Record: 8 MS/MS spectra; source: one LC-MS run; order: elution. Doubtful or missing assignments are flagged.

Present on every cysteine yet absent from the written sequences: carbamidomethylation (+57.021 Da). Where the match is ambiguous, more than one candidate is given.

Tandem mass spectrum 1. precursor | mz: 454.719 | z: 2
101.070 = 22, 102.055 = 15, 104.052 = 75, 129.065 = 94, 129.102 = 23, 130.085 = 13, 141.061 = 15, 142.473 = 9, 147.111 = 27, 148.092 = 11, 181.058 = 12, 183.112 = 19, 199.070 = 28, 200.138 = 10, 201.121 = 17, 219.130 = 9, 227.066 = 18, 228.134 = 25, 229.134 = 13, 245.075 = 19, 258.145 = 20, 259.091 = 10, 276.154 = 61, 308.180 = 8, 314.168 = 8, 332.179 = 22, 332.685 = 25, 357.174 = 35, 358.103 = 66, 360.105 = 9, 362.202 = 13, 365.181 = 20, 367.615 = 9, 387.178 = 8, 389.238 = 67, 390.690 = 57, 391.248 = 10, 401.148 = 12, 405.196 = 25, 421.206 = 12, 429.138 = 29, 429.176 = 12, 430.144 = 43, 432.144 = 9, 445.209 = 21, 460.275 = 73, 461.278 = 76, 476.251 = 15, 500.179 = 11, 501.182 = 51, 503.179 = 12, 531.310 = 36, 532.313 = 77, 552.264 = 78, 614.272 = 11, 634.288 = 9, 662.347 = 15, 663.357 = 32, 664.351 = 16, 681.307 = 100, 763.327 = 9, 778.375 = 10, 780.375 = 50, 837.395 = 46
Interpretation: AGVEFEEK [very strong]
Annotated peaks: 147.111 = y1, 276.154 = y2, 405.196 = y3, 552.264 = y4, 681.307 = y5, 780.375 = y6, 390.690 = y6^2, 837.395 = y7, 129.065 = b2, 228.134 = b3, 357.174 = b4, 129.102 = y1-H2O, 130.085 = y1-NH3, 258.145 = y2-H2O, 101.070 = a2, 200.138 = a3, 102.055 = immonium E

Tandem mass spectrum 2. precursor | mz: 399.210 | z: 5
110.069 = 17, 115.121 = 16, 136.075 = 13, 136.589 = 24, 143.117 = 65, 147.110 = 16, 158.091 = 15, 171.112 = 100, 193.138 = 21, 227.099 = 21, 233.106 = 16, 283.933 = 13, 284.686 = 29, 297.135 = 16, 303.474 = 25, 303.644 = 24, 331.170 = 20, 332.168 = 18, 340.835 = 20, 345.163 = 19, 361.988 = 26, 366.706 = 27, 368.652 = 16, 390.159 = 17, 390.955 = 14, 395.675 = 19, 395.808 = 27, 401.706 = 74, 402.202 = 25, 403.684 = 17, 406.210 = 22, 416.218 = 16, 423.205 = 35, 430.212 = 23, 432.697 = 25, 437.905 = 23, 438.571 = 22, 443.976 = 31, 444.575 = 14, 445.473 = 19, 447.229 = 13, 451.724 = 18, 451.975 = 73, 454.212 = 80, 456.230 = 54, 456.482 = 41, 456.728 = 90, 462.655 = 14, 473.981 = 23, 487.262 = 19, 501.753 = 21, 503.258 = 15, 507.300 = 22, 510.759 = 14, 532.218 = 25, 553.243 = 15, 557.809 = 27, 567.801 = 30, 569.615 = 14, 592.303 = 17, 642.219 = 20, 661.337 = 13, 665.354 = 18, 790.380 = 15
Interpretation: none found

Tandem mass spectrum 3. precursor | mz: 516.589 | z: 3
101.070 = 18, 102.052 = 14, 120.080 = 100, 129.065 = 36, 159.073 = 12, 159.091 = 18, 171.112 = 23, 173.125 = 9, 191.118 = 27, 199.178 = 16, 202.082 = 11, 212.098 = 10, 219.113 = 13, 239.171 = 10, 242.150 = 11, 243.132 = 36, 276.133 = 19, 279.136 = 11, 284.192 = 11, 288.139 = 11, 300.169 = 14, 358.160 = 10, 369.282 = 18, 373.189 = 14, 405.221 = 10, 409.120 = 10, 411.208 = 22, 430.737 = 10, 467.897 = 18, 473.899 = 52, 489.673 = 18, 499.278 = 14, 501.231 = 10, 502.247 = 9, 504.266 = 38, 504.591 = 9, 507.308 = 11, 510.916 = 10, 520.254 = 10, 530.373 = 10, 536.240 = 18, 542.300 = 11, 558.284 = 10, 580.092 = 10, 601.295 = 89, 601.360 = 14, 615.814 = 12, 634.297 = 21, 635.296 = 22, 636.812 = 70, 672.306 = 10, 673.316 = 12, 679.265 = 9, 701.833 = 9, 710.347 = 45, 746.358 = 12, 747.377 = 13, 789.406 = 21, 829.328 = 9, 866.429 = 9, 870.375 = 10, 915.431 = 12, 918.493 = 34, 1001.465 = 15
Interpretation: GAFASLSELHCDKL [moderate]
Annotated peaks: 672.306 = y5, 1001.465 = y8, 501.231 = y8^2, 601.295 = y10^2, 636.812 = y11^2, 710.347 = y12^2, 473.899 = y12^3, 129.065 = b2, 276.133 = b3, 701.833 = y12-NH3^2, 101.070 = a2, 510.916 = precursor-NH3^3, 120.080 = immonium F

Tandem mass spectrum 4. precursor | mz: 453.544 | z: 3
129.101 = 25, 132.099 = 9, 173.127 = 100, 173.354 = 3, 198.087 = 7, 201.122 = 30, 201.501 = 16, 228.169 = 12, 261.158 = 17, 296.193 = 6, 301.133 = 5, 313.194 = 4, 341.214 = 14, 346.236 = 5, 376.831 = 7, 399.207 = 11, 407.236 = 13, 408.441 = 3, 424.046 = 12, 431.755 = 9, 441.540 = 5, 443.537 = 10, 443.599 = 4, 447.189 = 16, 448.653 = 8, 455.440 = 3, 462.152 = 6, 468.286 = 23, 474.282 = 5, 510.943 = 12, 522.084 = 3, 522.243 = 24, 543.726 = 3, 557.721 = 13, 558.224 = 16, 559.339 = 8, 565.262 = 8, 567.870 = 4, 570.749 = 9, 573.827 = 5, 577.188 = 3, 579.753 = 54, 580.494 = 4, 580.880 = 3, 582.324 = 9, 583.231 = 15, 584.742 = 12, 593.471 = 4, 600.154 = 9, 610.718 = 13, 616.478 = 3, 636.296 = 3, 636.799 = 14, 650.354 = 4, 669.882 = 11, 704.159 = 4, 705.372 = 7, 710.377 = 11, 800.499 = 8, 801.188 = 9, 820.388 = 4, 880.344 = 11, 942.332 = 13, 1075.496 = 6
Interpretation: SLDMDSIIAEVK with a calcium ion in place of two protons (+37.947 Da) (unlocalised) [strong]
Annotated peaks: 710.377 = y6, 399.207 = y7^2, 522.243 = y9^2, 579.753 = y10^2, 636.296 = y11^2, 201.122 = b2, 447.189 = b4, 129.101 = y1-H2O, 228.169 = y2-H2O, 198.087 = y3-H2O^2, 570.749 = y10-H2O^2, 173.127 = a2

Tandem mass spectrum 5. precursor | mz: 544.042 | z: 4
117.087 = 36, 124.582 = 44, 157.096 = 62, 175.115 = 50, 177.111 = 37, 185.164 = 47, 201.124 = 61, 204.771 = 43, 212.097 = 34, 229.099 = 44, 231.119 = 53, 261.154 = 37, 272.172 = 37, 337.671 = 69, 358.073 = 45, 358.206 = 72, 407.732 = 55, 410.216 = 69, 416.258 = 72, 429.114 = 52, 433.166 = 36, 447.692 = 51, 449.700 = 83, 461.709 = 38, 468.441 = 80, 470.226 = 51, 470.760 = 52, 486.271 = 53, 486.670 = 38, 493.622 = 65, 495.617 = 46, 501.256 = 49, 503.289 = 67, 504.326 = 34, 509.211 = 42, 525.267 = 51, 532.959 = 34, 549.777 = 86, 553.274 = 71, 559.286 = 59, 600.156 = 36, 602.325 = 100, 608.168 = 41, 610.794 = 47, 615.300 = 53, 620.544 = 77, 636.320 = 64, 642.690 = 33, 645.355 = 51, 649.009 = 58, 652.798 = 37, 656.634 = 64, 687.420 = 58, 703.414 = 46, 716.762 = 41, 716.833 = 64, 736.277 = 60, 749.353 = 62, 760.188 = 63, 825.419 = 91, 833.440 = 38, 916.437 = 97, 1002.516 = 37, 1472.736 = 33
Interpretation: none found

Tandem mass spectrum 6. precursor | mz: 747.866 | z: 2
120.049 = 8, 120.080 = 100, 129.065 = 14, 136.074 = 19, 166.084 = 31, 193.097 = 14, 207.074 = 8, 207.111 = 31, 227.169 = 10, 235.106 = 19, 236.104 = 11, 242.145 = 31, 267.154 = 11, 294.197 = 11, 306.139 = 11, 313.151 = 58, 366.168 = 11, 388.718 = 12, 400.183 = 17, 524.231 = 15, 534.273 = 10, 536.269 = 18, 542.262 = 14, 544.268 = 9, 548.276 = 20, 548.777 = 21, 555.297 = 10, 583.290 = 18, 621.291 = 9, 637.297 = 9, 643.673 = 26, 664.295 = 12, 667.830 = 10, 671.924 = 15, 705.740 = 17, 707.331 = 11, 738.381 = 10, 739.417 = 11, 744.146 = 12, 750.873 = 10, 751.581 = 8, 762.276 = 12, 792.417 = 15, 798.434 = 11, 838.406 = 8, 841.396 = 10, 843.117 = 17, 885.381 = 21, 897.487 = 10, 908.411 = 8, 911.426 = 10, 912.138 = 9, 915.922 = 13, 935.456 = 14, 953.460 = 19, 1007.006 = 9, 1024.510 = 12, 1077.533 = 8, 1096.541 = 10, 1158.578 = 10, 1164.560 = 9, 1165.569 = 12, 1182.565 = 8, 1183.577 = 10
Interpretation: IGAFSYGSGLAASFF [strong]
Annotated peaks: 166.084 = y1, 313.151 = y2, 400.183 = y3, 542.262 = y5, 242.145 = b3, 953.460 = b10, 1024.510 = b11, 1182.565 = b13, 838.406 = y9-H2O, 621.291 = b6-H2O, 935.456 = b10-H2O, 1077.533 = b12-H2O, 1164.560 = b13-H2O, 120.080 = immonium F, 136.074 = immonium Y, 1165.569 = b13-H2O isotope, 1183.577 = b13 isotope

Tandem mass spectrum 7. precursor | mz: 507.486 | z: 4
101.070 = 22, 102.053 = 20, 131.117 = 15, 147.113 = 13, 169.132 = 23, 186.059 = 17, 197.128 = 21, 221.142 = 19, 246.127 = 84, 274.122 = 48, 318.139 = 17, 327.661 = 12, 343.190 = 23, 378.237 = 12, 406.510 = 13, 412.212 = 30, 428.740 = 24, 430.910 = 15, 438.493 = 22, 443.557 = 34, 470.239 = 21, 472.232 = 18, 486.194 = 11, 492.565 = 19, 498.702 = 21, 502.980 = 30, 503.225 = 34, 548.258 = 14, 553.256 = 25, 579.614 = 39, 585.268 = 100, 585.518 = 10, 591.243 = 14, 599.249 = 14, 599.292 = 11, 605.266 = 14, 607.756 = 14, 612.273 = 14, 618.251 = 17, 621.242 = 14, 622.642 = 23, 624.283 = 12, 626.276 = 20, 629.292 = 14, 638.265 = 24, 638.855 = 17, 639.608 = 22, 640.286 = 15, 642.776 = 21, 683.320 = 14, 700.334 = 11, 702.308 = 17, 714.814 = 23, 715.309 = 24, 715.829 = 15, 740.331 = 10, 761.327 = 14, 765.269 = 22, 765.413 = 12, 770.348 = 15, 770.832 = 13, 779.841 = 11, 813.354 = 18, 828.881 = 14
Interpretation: ICPVETLVEEAIQCAEK with a potassium ion in place of a proton (+37.956 Da); the site is not settled [strong]
Annotated peaks: 147.113 = y1, 318.139 = y5^2, 607.756 = y10^2, 714.814 = y12^2, 828.881 = y14^2, 274.122 = b2, 470.239 = b4, 599.292 = b5, 700.334 = b6, 618.251 = y5-NH3, 599.249 = y10-NH3^2, 770.348 = y13-H2O^2, 770.832 = y13-NH3^2, 246.127 = a2, 502.980 = precursor-H2O^4, 503.225 = precursor-NH3^4, 101.070 = immonium Q, 715.309 = y12^2 isotope

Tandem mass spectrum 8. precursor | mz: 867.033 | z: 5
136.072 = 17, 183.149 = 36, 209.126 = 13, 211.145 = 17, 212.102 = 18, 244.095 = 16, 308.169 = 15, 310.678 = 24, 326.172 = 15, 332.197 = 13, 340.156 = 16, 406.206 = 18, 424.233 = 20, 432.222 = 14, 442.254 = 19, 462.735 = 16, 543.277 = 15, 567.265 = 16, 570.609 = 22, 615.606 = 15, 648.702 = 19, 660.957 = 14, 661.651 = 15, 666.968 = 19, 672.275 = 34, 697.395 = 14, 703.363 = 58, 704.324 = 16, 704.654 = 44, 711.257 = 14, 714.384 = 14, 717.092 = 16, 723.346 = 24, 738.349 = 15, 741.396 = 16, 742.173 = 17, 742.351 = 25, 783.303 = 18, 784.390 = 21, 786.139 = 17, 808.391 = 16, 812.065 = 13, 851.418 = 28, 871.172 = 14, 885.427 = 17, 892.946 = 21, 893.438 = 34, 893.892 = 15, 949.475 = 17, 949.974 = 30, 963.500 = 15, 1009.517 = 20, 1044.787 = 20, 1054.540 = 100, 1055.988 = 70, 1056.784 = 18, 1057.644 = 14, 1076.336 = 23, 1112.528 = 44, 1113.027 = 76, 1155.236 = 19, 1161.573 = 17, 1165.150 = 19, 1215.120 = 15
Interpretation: GHLQIAACPNQDPLQGTTGLIPLLGIDVWEHAYYLQYK and a potassium ion in place of a proton (+37.956 Da), position not fixed by the fragments [weak]
Annotated peaks: 714.384 = y5, 543.277 = y8^2, 892.946 = y14^2, 949.475 = y15^2, 1054.540 = y17^2, 703.363 = y17^3, 308.169 = b3, 310.678 = b6^2, 851.418 = b8, 672.275 = b12^2, 1055.988 = b20^2, 1112.528 = b21^2, 949.974 = y15^2 isotope, 1113.027 = b21^2 isotope

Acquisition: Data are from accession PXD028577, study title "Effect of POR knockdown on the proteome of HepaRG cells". The sample was prepared from Homo sapiens. Proteomic effects of CRISPR/Cas9-mediated POR knockdown in the human hepatic cell line HepaRG were studied. Two independent POR knockdown lines were compared with a vector control line using label-free LC-MS/MS, with three biological replicates each. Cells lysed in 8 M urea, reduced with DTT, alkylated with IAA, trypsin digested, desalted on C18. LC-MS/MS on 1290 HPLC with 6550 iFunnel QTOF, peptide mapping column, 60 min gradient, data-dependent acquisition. Experimental condition: strain: HepaRG; material: differentiated HepaRG cells. Enzyme: trypsin. Spectrometer: 6550 iFunnel Q-TOF LC/MS.